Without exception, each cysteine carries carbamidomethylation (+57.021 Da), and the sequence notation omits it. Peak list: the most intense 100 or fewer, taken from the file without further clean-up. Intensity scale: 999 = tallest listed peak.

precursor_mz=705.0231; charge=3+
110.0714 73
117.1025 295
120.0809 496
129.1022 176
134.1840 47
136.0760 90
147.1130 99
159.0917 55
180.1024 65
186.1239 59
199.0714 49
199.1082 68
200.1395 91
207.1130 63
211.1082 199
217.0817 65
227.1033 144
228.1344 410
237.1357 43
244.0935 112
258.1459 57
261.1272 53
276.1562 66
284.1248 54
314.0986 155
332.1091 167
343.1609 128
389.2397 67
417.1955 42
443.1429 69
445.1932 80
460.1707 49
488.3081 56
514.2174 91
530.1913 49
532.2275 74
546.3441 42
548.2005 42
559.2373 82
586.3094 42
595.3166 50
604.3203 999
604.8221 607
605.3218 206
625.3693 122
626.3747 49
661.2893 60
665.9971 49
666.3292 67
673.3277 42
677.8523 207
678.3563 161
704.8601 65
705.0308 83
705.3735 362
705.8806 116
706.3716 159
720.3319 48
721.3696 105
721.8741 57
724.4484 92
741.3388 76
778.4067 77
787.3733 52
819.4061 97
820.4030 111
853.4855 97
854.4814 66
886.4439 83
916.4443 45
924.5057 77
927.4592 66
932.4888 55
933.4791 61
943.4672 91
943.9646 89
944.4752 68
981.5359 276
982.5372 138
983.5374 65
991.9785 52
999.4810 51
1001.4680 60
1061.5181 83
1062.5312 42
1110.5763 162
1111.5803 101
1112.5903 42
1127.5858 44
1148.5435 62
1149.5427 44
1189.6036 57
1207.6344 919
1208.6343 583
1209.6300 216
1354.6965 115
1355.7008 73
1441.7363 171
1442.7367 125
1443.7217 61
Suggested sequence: VQDSEISFPEGAEVHVLEK
Assignment confidence: 99%
Modified residues: none; Elemental formula: C93H145N23O33; Calculated monoisotopic mass: 2112.0375 Da; Explained intensity: 72%; Bond coverage: 15 of 18; From protein: SH3 and PX domain-containing protein 2A (Sh3pxd2a, O89032); Species: Mus musculus
Peak annotations: 110.07 = imm. H, 120.08 = imm. F, 129.10 = y1-H2O, 147.11 = y1, 199.07 = internal SE-H2O, 199.11 = internal PE-CO, 200.14 = a2, 211.11 = b2-NH3, 217.08 = internal SE, 227.10 = internal PE, 228.13 = b2, 237.14 = internal VH, 244.09 = internal QD, 258.15 = y2-H2O, 276.16 = y2, 284.12 = internal PEG, 314.10 = internal DSE-H2O, 332.11 = internal DSE, 343.16 = b3, 389.24 = y3, 417.20 = internal SEIS, 445.19 = internal DSEI, 460.17 = internal QDSE, 488.31 = y4, 559.24 = b5, 595.32 = y11-H2O++, 604.32 = y11++, 604.82 = y11++ isotope, 605.32 = y11++ 2nd isotope, 625.37 = y5, 626.37 = y5 isotope, 677.85 = y12++, 678.36 = y12++ isotope, 721.37 = y13++, 721.87 = y13++ isotope, 741.34 = b7-H2O, 853.49 = y7, 854.48 = y7 isotope, 924.51 = y8, 943.47 = y17++, 943.96 = y17++ isotope, 981.54 = y9, 982.54 = y9 isotope, 983.54 = y9 2nd isotope, 1110.58 = y10, 1111.58 = y10 isotope, 1112.59 = y10 2nd isotope, 1207.63 = y11, 1208.63 = y11 isotope, 1209.63 = y11 2nd isotope, 1354.70 = y12, 1355.70 = y12 isotope, 1441.74 = y13, 1442.74 = y13 isotope

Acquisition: Taxonomy: Mus musculus. Conditions of this sample: material: primary myoblasts; genotype: floxed control (Tnf flox); time: 2 days differentiation; extract: cytoplasmic protein fraction. Digestion of the proteins employed trypsin. Fragmentation: HCD; instrument: Orbitrap Exploris 480.